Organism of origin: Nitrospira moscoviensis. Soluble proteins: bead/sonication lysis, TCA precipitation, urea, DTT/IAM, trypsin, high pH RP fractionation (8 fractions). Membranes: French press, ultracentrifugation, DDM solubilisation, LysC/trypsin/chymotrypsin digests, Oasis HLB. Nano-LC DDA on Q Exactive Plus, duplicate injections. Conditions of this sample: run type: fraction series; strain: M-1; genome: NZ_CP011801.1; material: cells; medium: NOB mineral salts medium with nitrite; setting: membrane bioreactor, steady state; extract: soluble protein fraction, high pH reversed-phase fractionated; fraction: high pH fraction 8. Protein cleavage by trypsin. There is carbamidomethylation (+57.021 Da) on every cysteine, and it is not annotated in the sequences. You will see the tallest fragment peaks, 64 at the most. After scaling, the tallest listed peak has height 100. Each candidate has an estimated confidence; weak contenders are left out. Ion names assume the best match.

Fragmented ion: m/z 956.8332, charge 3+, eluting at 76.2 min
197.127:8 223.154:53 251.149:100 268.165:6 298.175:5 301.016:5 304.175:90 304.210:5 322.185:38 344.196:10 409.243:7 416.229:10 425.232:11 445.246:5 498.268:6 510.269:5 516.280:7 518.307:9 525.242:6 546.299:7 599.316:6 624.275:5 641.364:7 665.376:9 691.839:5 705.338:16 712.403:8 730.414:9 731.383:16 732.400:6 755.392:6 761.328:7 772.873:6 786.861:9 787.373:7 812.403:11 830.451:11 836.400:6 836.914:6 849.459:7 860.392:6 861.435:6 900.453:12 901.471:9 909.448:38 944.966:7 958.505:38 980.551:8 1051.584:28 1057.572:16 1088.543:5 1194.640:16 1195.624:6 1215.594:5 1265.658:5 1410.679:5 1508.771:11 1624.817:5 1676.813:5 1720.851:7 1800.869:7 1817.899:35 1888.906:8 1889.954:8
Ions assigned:
mz,ion
197.127,int(PV)
223.154,a2
251.149,b2
268.165,int(APV)
304.175,b3-H2O
322.185,b3
344.196,int(PVF)
409.243,y3
425.232,b8-H2O 2+
445.246,int(PVFT)
518.307,b5
546.299,y4
624.275,int(PPDGWA)
665.376,b6
731.383,y7
812.403,y16 2+
830.451,y8
849.459,b8-H2O
900.453,y18-H2O 2+
909.448,y18 2+
944.966,y19 2+
958.505,y10
980.551,b9
1051.584,b10
1057.572,y11
1194.640,y12
1265.658,y13
1508.771,y15
1720.851,y17
1800.869,y18-NH3
1817.899,y18
Ranking:
- HLAPVFTTLAPPDGWAHVGAVGAGHYVK	0.99
Backbone bonds with an ion: 17 of 27
Source protein: 6-phosphogluconate dehydrogenase (Decarboxylating) (gnd, A0A0K2GAZ1)
Location: 144-171
Observed mass: 2867.478 Da
Order taken from the database: H1-L2, P4-V5, T7-L9, G14-W15, G19-A20, G22-G24, Y26-K28